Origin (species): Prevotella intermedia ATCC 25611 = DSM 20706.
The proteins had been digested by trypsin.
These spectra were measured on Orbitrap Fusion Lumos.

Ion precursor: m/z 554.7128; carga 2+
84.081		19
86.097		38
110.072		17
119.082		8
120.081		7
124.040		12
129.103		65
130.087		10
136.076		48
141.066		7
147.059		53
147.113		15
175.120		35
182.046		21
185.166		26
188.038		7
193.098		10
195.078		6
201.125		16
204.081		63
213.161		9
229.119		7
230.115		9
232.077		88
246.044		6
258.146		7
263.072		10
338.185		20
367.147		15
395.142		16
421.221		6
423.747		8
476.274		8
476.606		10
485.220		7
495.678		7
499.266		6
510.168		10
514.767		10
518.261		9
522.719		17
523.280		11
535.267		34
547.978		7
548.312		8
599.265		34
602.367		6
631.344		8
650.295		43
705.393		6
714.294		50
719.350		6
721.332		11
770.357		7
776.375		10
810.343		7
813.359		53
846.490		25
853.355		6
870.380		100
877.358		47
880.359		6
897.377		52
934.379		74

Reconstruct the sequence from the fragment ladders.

Taking the precursor at m/z 554.7128 with its charge of 2+, we get a neutral mass of 1107.411 Da.

The y series goes from the C-terminus, and its starting value is water plus a proton (19.018):
y1 175.120: +156.102 = R
y2 338.185: +163.065 = Y
y3 485.220: +147.035 = M(+15.99)
y4 599.265: +114.045 = N
y5 714.294: +115.029 = D
y6 877.358: +163.064 = Y
y7 934.379: +57.021 = G
Delta (MH+ - last y): 174.04 = a stretch of undetermined residues

Reading the b ions from the N-terminus, with a proton (1.007) as the start:
b2 232.077: +231.070 = a gap that may be A + C(+57.02) (this step gives no order)
b3 395.142: +163.065 = Y
b4 510.168: +115.026 = D

Together the steps give <174.04>GYDNM[Oxidation]YR, with each open stretch written as its mass.

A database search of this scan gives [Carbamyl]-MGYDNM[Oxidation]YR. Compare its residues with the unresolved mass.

Gap 174.04 -> [Carbamyl]-M (174.046)
Total: 1107.411 Da calculated, 1107.411 Da from the precursor.

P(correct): 90%
Peak annotations: y7-CH4SO (870.380); b2 (232.077); y7 (934.379); a2 (204.081); y6-CH4SO (813.359); a1 (147.059); y5 (714.294); immonium Y (136.076); y6 (877.358); y5-CH4SO (650.295); y1 (175.120); y4 (599.265); y4-CH4SO (535.267); y2 (338.185); precursor-CH4SO(2+) (522.719); b3 (395.142); a3 (367.147); b4 (510.168); y3 (485.220); y3-CH4SO (421.221)